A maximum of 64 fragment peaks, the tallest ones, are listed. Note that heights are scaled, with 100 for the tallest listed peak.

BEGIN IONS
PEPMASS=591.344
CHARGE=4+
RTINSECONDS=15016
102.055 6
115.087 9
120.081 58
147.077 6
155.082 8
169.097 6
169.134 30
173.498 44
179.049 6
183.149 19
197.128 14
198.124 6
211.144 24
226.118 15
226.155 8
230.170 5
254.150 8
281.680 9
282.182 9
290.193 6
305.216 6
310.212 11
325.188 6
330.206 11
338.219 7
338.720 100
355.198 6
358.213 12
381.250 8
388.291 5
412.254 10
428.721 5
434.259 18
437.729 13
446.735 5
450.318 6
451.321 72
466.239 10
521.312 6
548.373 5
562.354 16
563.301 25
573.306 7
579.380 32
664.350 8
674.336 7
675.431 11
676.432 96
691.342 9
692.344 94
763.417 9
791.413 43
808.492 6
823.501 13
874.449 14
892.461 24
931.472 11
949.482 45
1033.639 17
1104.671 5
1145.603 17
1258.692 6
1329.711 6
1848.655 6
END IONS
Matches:
1. (+304.21)-EEEVTGPVIAPLFPQK(+304.21) (high)
Modified residues: a TMTpro tag on the N-terminus and a TMTpro tag on K16
Calculated mass: 2361.3441 Da
Cleavages seen: 13 of 15
Measured neutral mass: 2361.347 Da
Stretches of unproven order: P7-V8, P11-L12
Interpreted peaks: 102.055 [imm. E], 120.081 [imm. F], 155.082 [int GP], 169.097 [int AP], 169.134 [int PV-CO], 183.149 [int PL-CO], 197.128 [int PV], 198.124 [int PQ-CO], 211.144 [int PL], 226.118 [int PQ], 254.150 [int GPV], 281.680 [y(2)-NH3^2], 282.182 [int IAP], 290.193 [y(2)^2], 305.216 [tag ion], 310.212 [int PVI], 330.206 [y(3)-NH3^2], 338.720 [y(3)^2], 355.198 [int VTGP], 358.213 [int PLF], 381.250 [int PVIA], 412.254 [y(4)^2], 434.259 [b(1)], 451.321 [y(1)], 562.354 [y(2)-NH3], 563.301 [b(2)], 579.380 [y(2)], 664.350 [a(3)], 674.336 [b(3)-H2O], 676.432 [y(3)], 692.344 [b(3)], 763.417 [a(4)], 791.413 [b(4)], 823.501 [y(4)], 874.449 [b(5)-H2O], 892.461 [b(5)], 931.472 [b(6)-H2O], 949.482 [b(6)], 1033.639 [y(6)], 1104.671 [y(7)], 1145.603 [b(8)], 1258.692 [b(9)]

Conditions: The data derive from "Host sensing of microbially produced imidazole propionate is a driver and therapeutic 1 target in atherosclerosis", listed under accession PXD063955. This one is from Mus musculus. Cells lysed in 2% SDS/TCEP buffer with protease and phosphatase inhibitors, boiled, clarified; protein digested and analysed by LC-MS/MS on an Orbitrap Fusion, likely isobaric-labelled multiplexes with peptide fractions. Proteins were cut into peptides with trypsin. Data were collected with HCD fragmentation on Orbitrap Fusion.